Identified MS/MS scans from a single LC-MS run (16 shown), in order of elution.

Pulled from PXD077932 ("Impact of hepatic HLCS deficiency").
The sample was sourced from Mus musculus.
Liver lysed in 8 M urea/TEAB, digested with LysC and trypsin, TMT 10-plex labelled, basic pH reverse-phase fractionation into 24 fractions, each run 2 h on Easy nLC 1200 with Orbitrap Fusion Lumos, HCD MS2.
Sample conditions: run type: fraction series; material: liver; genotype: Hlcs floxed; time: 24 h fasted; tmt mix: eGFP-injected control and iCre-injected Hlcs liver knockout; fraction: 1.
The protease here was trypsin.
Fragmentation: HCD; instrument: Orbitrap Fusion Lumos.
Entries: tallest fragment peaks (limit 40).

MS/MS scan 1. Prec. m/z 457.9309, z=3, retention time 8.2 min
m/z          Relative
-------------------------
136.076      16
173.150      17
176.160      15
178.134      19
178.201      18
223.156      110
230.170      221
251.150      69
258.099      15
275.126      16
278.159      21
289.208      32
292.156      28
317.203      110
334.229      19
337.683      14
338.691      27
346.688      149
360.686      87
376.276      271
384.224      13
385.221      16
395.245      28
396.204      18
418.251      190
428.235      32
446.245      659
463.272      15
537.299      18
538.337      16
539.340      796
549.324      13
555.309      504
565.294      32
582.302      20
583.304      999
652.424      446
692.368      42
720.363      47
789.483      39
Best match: [TMT6plex]-SEHHLYK[TMT6plex]
How sure: very high
Close rivals: none found
Modifications: a TMT 6/10/11-plex tag on the N-terminus and a TMT 6/10/11-plex tag on K7; Molecular formula: C57[13C]8H100N14[15N]2O16; Error: -0.3 ppm; Neutral mass: 1370.771 Da
Annotated peaks:
376.276,y1
539.340,y2
652.424,y3
789.483,y4
395.245,y4^2
317.203,b1
446.245,b2
583.304,b3
292.156,b3^2
720.363,b4
360.686,b4^2
428.235,b2-H2O
565.294,b3-H2O
289.208,a1
418.251,a2
555.309,a3
692.368,a4
223.156,HL-CO internal
251.150,HL internal
275.126,HH internal
136.076,immonium Y
230.170,whole tag

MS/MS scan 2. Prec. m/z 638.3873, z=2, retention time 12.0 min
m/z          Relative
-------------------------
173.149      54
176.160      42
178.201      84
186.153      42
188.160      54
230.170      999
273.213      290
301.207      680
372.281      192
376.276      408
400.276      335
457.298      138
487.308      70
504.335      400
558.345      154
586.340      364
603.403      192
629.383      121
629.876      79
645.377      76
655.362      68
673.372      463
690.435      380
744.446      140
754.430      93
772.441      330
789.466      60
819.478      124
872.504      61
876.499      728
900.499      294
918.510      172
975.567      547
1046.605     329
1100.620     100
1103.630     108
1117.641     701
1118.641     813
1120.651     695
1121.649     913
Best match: [TMT6plex]-AVGESVQK[TMT6plex]
How sure: very high
Close rivals: none found
Modifications: a TMT 6/10/11-plex tag on the N-terminus and a TMT 6/10/11-plex tag on K8; Molecular formula: C50[13C]8H100N12[15N]2O17; Error: +0.0 ppm; Neutral mass: 1274.760 Da
Annotated peaks:
376.276,y1
504.335,y2
603.403,y3
690.435,y4
819.478,y5
876.499,y6
975.567,y7
301.207,b1
400.276,b2
457.298,b3
586.340,b4
673.372,b5
772.441,b6
900.499,b7
487.308,y2-NH3
655.362,b5-H2O
754.430,b6-H2O
273.213,a1
372.281,a2
558.345,a4
645.377,a5
744.446,a6
872.504,a7
629.383,precursor-H2O^2
629.876,precursor-NH3^2
230.170,whole tag

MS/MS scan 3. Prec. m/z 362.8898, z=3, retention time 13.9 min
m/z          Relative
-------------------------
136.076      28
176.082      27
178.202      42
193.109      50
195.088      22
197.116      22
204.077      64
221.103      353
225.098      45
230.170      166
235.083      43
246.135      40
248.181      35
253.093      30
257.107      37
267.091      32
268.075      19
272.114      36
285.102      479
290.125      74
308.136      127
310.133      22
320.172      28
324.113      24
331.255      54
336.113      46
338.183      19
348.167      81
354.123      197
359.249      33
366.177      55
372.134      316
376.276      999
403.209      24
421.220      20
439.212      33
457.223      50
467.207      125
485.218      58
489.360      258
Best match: M[Oxidation]HSLLIK[TMT6plex]
How sure: high
Close rivals: MH[Oxidation]SLLIK[TMT6plex] [very low]
Modifications: oxidation on M1 and a TMT 6/10/11-plex tag on K7; Molecular formula: C46[13C]4H88N11[15N]O12S; Error: +0.5 ppm; Neutral mass: 1085.648 Da
Annotated peaks, assuming the first:
376.276,y1
489.360,y2
285.102,b2
372.134,b3
485.218,b4
359.249,y1-NH3
221.103,b2-CH4SO
267.091,b2-H2O
308.136,b3-CH4SO
354.123,b3-H2O
421.220,b4-CH4SO
467.207,b4-H2O
257.107,a2
457.223,a4
225.098,HS internal
320.172,HSL-H2O internal
338.183,HSL internal
230.170,whole tag

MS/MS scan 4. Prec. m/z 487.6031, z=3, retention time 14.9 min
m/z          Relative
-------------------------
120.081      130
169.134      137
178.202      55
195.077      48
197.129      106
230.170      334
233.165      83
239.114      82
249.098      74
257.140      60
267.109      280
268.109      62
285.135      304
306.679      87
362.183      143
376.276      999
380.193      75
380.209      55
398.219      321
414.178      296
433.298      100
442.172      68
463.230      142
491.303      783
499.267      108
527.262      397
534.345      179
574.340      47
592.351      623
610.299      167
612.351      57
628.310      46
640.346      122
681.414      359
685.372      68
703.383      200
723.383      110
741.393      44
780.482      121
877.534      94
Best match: IFHELTQTDK[TMT6plex]
How sure: very high
Close rivals: none found
Modifications: a TMT 6/10/11-plex tag on K10; Molecular formula: C63[13C]4H106N15[15N]O20; Error: +0.1 ppm; Neutral mass: 1459.787 Da
Annotated peaks:
376.276,y1
491.303,y2
592.351,y3
398.219,b3
527.262,b4
640.346,b5
741.393,b6
574.340,y3-H2O
703.383,y4-NH3
380.209,b3-H2O
723.383,b6-H2O
233.165,a2
499.267,a4
612.351,a5
239.114,HE-CO internal
249.098,HE-H2O internal
257.140,FH-CO internal
267.109,HE internal
285.135,FH internal
362.183,HEL-H2O internal
380.193,HEL internal
414.178,FHE internal
120.081,immonium F
230.170,whole tag

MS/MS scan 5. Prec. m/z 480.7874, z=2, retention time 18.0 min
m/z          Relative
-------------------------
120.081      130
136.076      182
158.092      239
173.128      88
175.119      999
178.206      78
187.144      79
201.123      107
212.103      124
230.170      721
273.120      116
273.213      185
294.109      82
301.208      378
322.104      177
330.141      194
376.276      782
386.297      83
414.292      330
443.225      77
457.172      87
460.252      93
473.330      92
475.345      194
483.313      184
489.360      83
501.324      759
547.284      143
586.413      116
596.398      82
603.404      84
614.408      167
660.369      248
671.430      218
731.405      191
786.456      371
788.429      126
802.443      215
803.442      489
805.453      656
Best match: [TMT6plex]-ALSLGDR
How sure: very high
Close rivals: none found
Modifications: a TMT 6/10/11-plex tag on the N-terminus; Molecular formula: C38[13C]4H74N11[15N]O13; Error: -0.0 ppm; Neutral mass: 959.560 Da
Annotated peaks:
175.119,y1
460.252,y4
547.284,y5
660.369,y6
301.208,b1
414.292,b2
501.324,b3
614.408,b4
671.430,b5
786.456,b6
158.092,y1-NH3
273.120,y2-NH3
330.141,y3-NH3
443.225,y4-NH3
483.313,b3-H2O
596.398,b4-H2O
273.213,a1
386.297,a2
473.330,a3
586.413,a4
173.128,LS-CO internal
201.123,LS internal
230.170,whole tag

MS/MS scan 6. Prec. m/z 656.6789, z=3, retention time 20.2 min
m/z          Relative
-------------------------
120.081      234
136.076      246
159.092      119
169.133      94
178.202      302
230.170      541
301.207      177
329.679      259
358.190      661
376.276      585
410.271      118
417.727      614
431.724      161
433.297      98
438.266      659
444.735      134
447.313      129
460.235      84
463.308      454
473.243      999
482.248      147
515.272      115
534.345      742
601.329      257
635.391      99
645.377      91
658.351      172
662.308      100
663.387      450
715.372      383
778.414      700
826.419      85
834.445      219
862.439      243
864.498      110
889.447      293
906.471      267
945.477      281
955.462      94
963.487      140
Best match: [TMT6plex]-AHYGGFTVQN[Deamidated]EASK[TMT6plex]
How sure: very high
Close rivals: none found
Modifications: a TMT 6/10/11-plex tag on the N-terminus, deamidation on N10 and a TMT 6/10/11-plex tag on K14; Molecular formula: C82[13C]8H136N20[15N]2O27; Error: -0.3 ppm; Neutral mass: 1967.015 Da
Annotated peaks:
376.276,y1
463.308,y2
534.345,y3
663.387,y4
778.414,y5
906.471,y6
301.207,b1
438.266,b2
601.329,b3
658.351,b4
329.679,b4^2
715.372,b5
358.190,b5^2
862.439,b6
431.724,b6^2
963.487,b7
482.248,b7^2
645.377,y4-H2O
889.447,y6-NH3
444.735,y6-H2O^2
945.477,b7-H2O
473.243,b7-H2O^2
410.271,a2
834.445,a6
120.081,immonium F
136.076,immonium Y
230.170,whole tag

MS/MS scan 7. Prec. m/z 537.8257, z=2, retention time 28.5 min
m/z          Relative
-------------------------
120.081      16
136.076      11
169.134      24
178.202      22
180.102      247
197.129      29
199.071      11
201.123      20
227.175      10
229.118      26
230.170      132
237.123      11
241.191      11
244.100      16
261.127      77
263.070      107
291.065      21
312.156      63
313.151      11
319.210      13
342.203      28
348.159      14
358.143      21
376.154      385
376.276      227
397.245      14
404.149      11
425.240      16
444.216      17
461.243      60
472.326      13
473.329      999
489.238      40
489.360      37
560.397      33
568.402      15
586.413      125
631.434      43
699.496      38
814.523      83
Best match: LM[Oxidation]DLLPK[TMT6plex]
How sure: very high
Close rivals: none found
Modifications: oxidation on M2 and a TMT 6/10/11-plex tag on K7; Molecular formula: C46[13C]4H88N9[15N]O13S; Error: +1.0 ppm; Neutral mass: 1073.637 Da
Annotated peaks:
376.276,y1
473.329,y2
586.413,y3
699.496,y4
814.523,y5
261.127,b2
376.154,b3
489.238,b4
568.402,y3-H2O
197.129,b2-CH4SO
312.156,b3-CH4SO
358.143,b3-H2O
425.240,b4-CH4SO
348.159,a3
461.243,a4
201.123,DL-CO internal
227.175,LL internal
229.118,DL internal
263.070,M[Oxidation]D internal
342.203,DLL internal
230.170,whole tag

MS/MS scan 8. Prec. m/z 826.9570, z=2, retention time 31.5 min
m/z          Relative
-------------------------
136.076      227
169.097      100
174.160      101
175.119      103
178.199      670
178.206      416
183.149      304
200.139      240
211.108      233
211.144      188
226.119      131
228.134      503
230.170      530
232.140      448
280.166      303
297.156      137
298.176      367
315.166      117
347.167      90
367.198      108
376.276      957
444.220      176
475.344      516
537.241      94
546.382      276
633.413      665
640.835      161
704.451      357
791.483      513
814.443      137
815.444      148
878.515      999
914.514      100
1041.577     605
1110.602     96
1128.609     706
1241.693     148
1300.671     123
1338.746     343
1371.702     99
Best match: NLSPLSYSSASAVK[TMT6plex]
How sure: very high
Close rivals: none found
Modifications: a TMT 6/10/11-plex tag on K14; Molecular formula: C70[13C]4H122N17[15N]O24; Error: +0.6 ppm; Neutral mass: 1651.899 Da
Annotated peaks:
376.276,y1
475.344,y2
546.382,y3
633.413,y4
704.451,y5
791.483,y6
878.515,y7
1041.577,y8
1128.609,y9
1241.693,y10
1338.746,y11
228.134,b2
315.166,b3
1110.602,y9-H2O
211.108,b2-NH3
297.156,b3-H2O
200.139,a2
183.149,PL-CO internal
211.144,PL internal
280.166,LSP-H2O internal
298.176,LSP internal
136.076,immonium Y
230.170,whole tag

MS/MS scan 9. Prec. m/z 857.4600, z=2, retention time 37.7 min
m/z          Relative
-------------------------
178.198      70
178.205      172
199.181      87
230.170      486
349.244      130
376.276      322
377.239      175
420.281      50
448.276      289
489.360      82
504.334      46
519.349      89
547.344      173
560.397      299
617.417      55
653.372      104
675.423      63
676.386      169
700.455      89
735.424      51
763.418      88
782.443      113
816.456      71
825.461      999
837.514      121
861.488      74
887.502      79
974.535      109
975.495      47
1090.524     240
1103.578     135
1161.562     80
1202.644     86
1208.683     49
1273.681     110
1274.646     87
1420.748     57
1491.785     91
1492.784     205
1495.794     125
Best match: [TMT6plex]-FAVESM[Oxidation]EDALK[TMT6plex]
How sure: very high
Close rivals: none found
Modifications: a TMT 6/10/11-plex tag on the N-terminus, oxidation on M6 and a TMT 6/10/11-plex tag on K11; Molecular formula: C70[13C]8H126N14[15N]2O24S; Error: -0.4 ppm; Neutral mass: 1712.905 Da
Annotated peaks:
376.276,y1
489.360,y2
560.397,y3
675.423,y4
377.239,b1
448.276,b2
547.344,b3
676.386,b4
763.418,b5
887.502,y6-CH4SO
974.535,y7-CH4SO
1103.578,y8-CH4SO
1202.644,y9-CH4SO
1273.681,y10-CH4SO
975.495,b7-CH4SO
1090.524,b8-CH4SO
1161.562,b9-CH4SO
1274.646,b10-CH4SO
349.244,a1
420.281,a2
519.349,a3
735.424,a5
825.461,precursor-CH4SO^2
230.170,whole tag

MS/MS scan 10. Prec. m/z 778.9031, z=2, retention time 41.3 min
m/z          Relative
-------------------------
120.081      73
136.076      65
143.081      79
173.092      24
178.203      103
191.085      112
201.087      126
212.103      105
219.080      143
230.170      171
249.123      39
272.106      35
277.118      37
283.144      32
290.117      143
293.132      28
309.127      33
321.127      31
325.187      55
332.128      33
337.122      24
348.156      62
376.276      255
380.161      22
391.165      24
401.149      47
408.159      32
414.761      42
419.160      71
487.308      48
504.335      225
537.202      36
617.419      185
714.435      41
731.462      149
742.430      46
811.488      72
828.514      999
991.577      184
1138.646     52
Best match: SMAEFYPNLQK[TMT6plex]
How sure: very high
Close rivals: none found
Modifications: a TMT 6/10/11-plex tag on K11; Molecular formula: C68[13C]4H110N15[15N]O20S; Error: +0.6 ppm; Neutral mass: 1555.792 Da
Annotated peaks:
376.276,y1
504.335,y2
617.419,y3
731.462,y4
828.514,y5
414.761,y5^2
991.577,y6
1138.646,y7
219.080,b2
290.117,b3
419.160,b4
487.308,y2-NH3
714.435,y4-NH3
811.488,y5-NH3
272.106,b3-H2O
401.149,b4-H2O
191.085,a2
391.165,a4
173.092,AE-CO internal
201.087,AE internal
212.103,PN internal
249.123,EF-CO internal
277.118,EF internal
325.187,PNL internal
332.128,MAE internal
348.156,AEF internal
120.081,immonium F
136.076,immonium Y
230.170,whole tag

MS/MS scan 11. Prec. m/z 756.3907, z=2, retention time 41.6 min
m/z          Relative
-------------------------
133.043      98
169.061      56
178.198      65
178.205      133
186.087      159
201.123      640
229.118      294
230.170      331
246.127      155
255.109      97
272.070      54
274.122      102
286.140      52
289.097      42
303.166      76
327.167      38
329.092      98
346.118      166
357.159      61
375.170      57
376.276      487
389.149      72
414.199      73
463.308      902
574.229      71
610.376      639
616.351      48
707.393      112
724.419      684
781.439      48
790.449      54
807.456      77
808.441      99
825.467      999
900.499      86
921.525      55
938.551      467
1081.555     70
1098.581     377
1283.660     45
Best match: DIGQC[Carbamidomethyl]LTNFSK[TMT6plex]
How sure: very high
Close rivals: none found
Modifications: carbamidomethylation on C5 and a TMT 6/10/11-plex tag on K11; Molecular formula: C62[13C]4H107N16[15N]O21S; Error: +1.0 ppm; Neutral mass: 1510.767 Da
Annotated peaks:
376.276,y1
463.308,y2
610.376,y3
724.419,y4
825.467,y5
938.551,y6
1098.581,y7
1283.660,y9
229.118,b2
286.140,b3
414.199,b4
574.229,b5
707.393,y4-NH3
807.456,y5-H2O
808.441,y5-NH3
921.525,y6-NH3
1081.555,y7-NH3
201.123,a2
186.087,GQ internal
246.127,C[Carbamidomethyl]L-CO internal
274.122,C[Carbamidomethyl]L internal
289.097,QC[Carbamidomethyl] internal
346.118,GQC[Carbamidomethyl] internal
357.159,C[Carbamidomethyl]LT-H2O internal
375.170,C[Carbamidomethyl]LT internal
133.043,immonium C(cam)
230.170,whole tag

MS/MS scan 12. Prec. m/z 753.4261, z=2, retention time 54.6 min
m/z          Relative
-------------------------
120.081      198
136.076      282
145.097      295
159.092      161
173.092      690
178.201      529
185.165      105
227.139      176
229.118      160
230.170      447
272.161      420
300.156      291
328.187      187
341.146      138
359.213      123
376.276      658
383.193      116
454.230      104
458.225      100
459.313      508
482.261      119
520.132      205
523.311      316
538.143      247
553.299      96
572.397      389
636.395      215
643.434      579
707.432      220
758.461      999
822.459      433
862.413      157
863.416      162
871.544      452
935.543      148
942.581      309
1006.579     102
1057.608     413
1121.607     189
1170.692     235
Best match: TAVLDAIDALM[Oxidation]K[TMT6plex]
How sure: very high
Close rivals: none found
Modifications: oxidation on M11 and a TMT 6/10/11-plex tag on K12; Molecular formula: C63[13C]4H117N14[15N]O21S; Error: +0.2 ppm; Neutral mass: 1504.838 Da
Annotated peaks:
376.276,y1
523.311,y2
636.395,y3
707.432,y4
822.459,y5
935.543,y6
1006.579,y7
1121.607,y8
173.092,b2
272.161,b3
459.313,y2-CH4SO
572.397,y3-CH4SO
643.434,y4-CH4SO
758.461,y5-CH4SO
871.544,y6-CH4SO
942.581,y7-CH4SO
1057.608,y8-CH4SO
1170.692,y9-CH4SO
482.261,b5-H2O
553.299,b6-H2O
145.097,a2
300.156,LDA internal
328.187,VLD internal
230.170,whole tag

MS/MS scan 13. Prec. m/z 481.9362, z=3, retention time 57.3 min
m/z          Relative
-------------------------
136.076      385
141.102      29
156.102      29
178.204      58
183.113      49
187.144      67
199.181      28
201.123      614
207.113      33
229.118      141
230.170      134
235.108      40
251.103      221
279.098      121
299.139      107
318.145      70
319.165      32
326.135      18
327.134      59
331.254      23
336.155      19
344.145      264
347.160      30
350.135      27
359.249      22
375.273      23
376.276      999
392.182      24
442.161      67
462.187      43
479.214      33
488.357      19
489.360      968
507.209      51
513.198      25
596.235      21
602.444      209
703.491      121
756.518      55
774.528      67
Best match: DLDYYATLLK[TMT6plex]
How sure: very high
Close rivals: none found
Modifications: a TMT 6/10/11-plex tag on K10; Molecular formula: C65[13C]4H107N12[15N]O20; Error: +0.5 ppm; Neutral mass: 1442.787 Da
Annotated peaks:
376.276,y1
489.360,y2
602.444,y3
703.491,y4
774.528,y5
229.118,b2
344.145,b3
507.209,b4
359.249,y1-NH3
756.518,y5-H2O
326.135,b3-H2O
201.123,a2
479.214,a4
207.113,YA-CO internal
235.108,YA internal
251.103,DY-CO internal
279.098,DY internal
299.139,YY-CO internal
318.145,YAT-H2O internal
327.134,YY internal
336.155,YAT internal
392.182,LDY internal
442.161,DYY internal
513.198,DYYA internal
136.076,immonium Y
230.170,whole tag

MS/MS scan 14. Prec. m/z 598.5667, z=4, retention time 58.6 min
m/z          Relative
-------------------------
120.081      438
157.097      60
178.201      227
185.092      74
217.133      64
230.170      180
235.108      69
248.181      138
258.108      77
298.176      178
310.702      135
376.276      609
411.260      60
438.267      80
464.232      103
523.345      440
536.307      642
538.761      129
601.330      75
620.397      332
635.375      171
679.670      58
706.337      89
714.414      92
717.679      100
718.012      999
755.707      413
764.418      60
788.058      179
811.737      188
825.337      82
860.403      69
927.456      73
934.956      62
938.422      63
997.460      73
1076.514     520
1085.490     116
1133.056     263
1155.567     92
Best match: SPIIFIGTGEHIDDFEPFK[TMT6plex]
How sure: high
Close rivals: none found
Modifications: a TMT 6/10/11-plex tag on K19; Molecular formula: C110[13C]4H168N23[15N]O32; Error: +0.7 ppm; Neutral mass: 2390.238 Da
Annotated peaks:
376.276,y1
523.345,y2
620.397,y3
310.702,y3^2
185.092,b2
298.176,b3
411.260,b4
934.956,b17^2
157.097,a2
120.081,immonium F
230.170,whole tag

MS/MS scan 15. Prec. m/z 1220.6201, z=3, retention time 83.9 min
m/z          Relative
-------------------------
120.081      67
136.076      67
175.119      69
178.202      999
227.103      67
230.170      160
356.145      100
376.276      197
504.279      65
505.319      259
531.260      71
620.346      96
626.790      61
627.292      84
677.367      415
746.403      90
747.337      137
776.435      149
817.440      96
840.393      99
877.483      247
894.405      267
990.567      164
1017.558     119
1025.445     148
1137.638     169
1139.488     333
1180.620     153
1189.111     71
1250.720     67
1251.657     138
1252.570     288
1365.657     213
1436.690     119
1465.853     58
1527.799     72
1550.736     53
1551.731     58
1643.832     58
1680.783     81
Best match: [TMT6plex]-EGDSEFMNIIANEIGSEETLLFLTVGDEK[TMT6plex] with an M+1 precursor
How sure: very high
Close rivals: none found
Modifications: a TMT 6/10/11-plex tag on the N-terminus and a TMT 6/10/11-plex tag on K29; Molecular formula: C155[13C]8H258N34[15N]2O56S; Neutral mass: 3658.838 Da (M+1 peak)
Annotated peaks:
376.276,y1
505.319,y2
620.346,y3
677.367,y4
776.435,y5
877.483,y6
990.567,y7
1137.638,y8
1250.720,y9
531.260,b3
747.337,b5
894.405,b6
1025.445,b7
1139.488,b8
1252.570,b9
1365.657,b10
1436.690,b11
1550.736,b12
120.081,immonium F
230.170,whole tag
1551.731,b12 M+1

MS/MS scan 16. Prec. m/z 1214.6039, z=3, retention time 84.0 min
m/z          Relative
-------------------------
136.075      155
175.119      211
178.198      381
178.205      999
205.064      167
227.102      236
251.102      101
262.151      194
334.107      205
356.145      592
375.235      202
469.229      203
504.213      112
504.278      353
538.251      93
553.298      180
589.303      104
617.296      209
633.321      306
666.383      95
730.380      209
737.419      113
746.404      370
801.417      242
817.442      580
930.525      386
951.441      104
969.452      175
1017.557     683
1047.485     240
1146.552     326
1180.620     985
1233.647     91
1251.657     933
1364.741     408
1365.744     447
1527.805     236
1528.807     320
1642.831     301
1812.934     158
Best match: M[Oxidation]GELGLLAMDVPEELSGAGLDYLAYSIALEEISR
How sure: very high
Close rivals: none found
Modifications: oxidation on M1; Molecular formula: C160H257N37O55S2; Error: +0.2 ppm; Neutral mass: 3640.790 Da
Annotated peaks:
175.119,y1
262.151,y2
375.235,y3
504.278,y4
633.321,y5
746.404,y6
817.442,y7
930.525,y8
1017.557,y9
1180.620,y10
1251.657,y11
1364.741,y12
1527.805,y13
1642.831,y14
1812.934,y16
205.064,b2
334.107,b3
504.213,b5
617.296,b6
730.380,b7
801.417,b8
1047.485,b10
1146.552,b11
1233.647,y11-H2O
553.298,b6-CH4SO
666.383,b7-CH4SO
737.419,b8-CH4SO
589.303,a6
227.102,PE internal
251.102,YS internal
356.145,PEE internal
469.229,PEEL internal
136.075,immonium Y
1365.744,y12 M+1
1528.807,y13 M+1